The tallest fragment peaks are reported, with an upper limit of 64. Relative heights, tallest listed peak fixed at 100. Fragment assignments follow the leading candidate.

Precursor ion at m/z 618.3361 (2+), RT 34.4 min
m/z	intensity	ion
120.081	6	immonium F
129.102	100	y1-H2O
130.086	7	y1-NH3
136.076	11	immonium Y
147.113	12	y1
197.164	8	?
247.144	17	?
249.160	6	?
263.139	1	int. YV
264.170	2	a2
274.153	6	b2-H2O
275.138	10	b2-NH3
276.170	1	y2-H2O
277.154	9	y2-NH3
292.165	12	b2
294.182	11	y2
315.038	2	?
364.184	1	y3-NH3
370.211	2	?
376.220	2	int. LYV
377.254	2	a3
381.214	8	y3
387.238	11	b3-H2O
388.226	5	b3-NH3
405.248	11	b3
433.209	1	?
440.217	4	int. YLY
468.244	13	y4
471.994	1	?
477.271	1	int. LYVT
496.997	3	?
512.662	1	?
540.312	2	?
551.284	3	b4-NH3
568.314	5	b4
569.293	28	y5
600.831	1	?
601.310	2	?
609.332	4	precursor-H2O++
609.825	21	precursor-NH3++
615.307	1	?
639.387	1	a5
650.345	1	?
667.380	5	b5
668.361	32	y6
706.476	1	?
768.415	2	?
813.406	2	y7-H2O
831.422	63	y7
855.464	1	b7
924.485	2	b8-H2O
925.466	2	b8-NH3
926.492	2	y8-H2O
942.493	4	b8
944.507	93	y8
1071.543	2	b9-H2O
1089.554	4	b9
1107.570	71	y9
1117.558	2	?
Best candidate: KYLYVTSSFK - secure
PTMs: none
Chemical formula: C60H90N12O16
Theoretical neutral mass: 1234.6598 Da
Error: -1.7 ppm
Matched intensity: 92%
Taxon: Homo sapiens
Precursor neutral mass: 1234.658 Da
Order not shown by the fragments: none

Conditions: Organism: Homo sapiens. The sample was digested using trypsin. Fragmentation technique: HCD.